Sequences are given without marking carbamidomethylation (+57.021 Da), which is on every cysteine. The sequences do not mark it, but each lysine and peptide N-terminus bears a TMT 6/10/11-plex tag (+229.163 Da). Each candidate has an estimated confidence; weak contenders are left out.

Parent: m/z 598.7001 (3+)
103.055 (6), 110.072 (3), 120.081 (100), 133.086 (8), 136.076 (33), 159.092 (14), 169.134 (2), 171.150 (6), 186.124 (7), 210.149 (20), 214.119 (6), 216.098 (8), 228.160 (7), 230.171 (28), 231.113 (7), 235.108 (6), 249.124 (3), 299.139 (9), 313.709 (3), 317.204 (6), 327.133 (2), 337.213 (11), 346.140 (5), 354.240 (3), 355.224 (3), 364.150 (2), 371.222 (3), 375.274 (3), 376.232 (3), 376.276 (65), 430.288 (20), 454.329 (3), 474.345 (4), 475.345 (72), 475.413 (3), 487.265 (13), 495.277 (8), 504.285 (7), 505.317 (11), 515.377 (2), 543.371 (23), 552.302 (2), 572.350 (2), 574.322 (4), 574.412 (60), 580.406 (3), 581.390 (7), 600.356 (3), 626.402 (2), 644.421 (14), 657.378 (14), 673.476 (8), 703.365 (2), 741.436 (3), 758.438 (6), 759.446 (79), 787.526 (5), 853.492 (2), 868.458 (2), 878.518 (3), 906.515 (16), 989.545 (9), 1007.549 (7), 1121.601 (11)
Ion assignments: 120.081 [imm F] | 186.124 [int(NV-CO)] | 214.119 [int(NV)] | 216.098 [int(TN)] | 230.171 [intact tag] | 231.113 [int(FT-H2O)] | 249.124 [int(FT)] | 317.204 [b1] | 346.140 [int(TDF-H2O)] | 364.150 [int(TDF)] | 376.276 [y1] | 430.288 [b2] | 475.345 [y2] | 515.377 [a3] | 543.371 [b3] | 574.412 [y3] | 626.402 [b4-H2O] | 644.421 [b4] | 673.476 [y4] | 741.436 [b5-H2O] | 759.446 [b5] | 787.526 [y5] | 878.518 [a6] | 906.515 [b6] | 989.545 [b7-H2O] | 1121.601 [b8]
Peptide: SLLTDFTNVVVK (0.99)
PTMs: only the fixed ones; Elemental formula: C77[13C]8H142N16[15N]2O23; Monoisotopic mass: 1793.0704 Da; Precursor mass error: +4.5 ppm; From protein: Albumin domain-containing protein (AFM, A0ABI7XHI1); Location: 568-579; Taxon: Felis catus; Observed mass: 1793.078 Da

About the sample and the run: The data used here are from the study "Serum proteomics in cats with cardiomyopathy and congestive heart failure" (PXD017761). The sample is from Felis catus. Sample conditions: material: serum. Enzymatic digestion was performed using trypsin. The spectra were recorded on Q Exactive.